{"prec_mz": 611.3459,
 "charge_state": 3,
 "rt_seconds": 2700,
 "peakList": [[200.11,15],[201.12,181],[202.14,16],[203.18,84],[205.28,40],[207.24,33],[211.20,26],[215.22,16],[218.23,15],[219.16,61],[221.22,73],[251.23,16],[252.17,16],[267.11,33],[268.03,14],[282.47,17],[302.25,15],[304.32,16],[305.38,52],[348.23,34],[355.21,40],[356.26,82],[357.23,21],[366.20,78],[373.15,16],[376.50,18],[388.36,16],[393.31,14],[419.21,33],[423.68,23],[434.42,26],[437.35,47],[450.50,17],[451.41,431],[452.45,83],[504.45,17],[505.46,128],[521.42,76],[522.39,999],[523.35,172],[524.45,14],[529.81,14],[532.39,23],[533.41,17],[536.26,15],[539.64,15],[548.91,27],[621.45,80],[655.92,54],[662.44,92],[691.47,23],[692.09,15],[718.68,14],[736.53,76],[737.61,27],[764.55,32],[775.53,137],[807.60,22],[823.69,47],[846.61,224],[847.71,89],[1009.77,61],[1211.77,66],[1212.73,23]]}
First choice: [+304.2054]-EVEIAYSDVAK[+304.2054]
Conf.: firm
Monoisotopic mass: 1831.0189 Da
Mass error: -1.6 ppm
Share of listed intensity explained: 65%
Bond coverage: 8 of 10
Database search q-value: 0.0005
Observed mass: 1831.016 Da
Order taken from the database: E1-E3
Annotated peaks: 522.39 y2, 451.41 y1, 846.61 b5, 523.35 y2 isotope, 775.53 b4, 505.46 b6^2+ or a2, 662.44 b3, 847.71 b5 isotope, 452.45 y1 isotope, 621.45 y3, 736.53 y4, 1211.77 b8, 1009.77 b6, 655.92 b9^2+, 823.69 y5, 737.61 y4 isotope, 548.91 b7^2+, 1212.73 b8 isotope

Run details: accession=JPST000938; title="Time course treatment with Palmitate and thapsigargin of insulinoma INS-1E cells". Biological source: Rattus rattus. Sample conditions: material: INS-1E insulinoma cells; strain: INS-1E. The peptides come from proteins digested with trypsin. These are CID spectra acquired on LTQ Orbitrap Velos. The fragment scans are low resolution (about ±0.5 m/z).